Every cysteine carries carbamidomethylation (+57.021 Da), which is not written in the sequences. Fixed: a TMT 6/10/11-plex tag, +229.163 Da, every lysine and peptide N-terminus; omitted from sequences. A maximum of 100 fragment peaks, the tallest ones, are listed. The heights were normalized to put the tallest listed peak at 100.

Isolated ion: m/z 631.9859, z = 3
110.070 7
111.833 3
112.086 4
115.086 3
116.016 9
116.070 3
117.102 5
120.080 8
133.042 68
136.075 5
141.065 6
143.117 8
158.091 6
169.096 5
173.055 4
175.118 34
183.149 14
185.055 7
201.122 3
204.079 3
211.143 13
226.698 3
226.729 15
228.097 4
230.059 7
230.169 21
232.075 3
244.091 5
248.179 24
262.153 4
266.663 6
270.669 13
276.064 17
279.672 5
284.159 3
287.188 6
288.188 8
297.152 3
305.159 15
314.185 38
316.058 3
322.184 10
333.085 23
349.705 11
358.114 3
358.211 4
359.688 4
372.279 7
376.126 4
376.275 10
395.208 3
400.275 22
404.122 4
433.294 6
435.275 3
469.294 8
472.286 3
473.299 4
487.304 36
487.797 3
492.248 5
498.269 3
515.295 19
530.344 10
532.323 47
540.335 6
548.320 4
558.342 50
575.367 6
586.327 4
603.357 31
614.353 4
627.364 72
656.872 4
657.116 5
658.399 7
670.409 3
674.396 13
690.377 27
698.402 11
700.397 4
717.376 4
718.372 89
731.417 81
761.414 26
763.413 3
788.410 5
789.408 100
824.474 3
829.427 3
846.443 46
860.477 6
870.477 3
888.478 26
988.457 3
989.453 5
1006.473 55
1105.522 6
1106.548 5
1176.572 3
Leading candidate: GISACAVCDGAAPIFR (high)
PTMs: only the fixed ones
Elemental formula: C78[13C]4H133N22[15N]O24S2
Calculated mass: 1892.9440 Da
Mass error: -4.3 ppm
Explained intensity: 72%
Backbone bonds with an ion: 14 of 15
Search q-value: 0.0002
Measured neutral mass: 1892.936 Da
Peaks accounted for: 112.086 imm R-NH3, 120.080 imm F, 133.042 imm C(cam), 158.091 y1-NH3, 169.096 int AP, 173.055 int DG, 175.118 y1, 183.149 int PI-CO, 201.122 int IS, 204.079 int AC-CO, 211.143 int PI, 230.169 whole tag, 232.075 int AC, 244.091 int DGA, 266.663 y4++, 276.064 int CD, 287.188 b1, 297.152 int GAAP, 305.159 y2-NH3, 322.184 y2, 333.085 int CDG, 358.211 int PIF, 372.279 a2, 400.275 b2, 404.122 int CDGA, 469.294 b3-H2O, 487.304 b3, 515.295 y4-NH3, 530.344 a4, 532.323 y4, 540.335 b4-H2O, 558.342 b4, 586.327 y5-NH3, 603.357 y5, 674.396 y6, 690.377 a5, 718.372 b5, 731.417 y7, 761.414 a6, 789.408 b6, 846.443 y8, 860.477 a7, 888.478 b7, 988.457 y9-H2O, 989.453 y9-NH3, 1006.473 y9, 1176.572 y11

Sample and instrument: The analysed material came from Arabidopsis thaliana. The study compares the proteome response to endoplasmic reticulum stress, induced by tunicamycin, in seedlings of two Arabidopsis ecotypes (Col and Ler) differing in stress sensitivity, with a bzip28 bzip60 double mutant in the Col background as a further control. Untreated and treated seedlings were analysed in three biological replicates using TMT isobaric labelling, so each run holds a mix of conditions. The sample: material: whole seedlings. The proteins were cleaved with trypsin. Instrument = Q Exactive; fragmentation = HCD.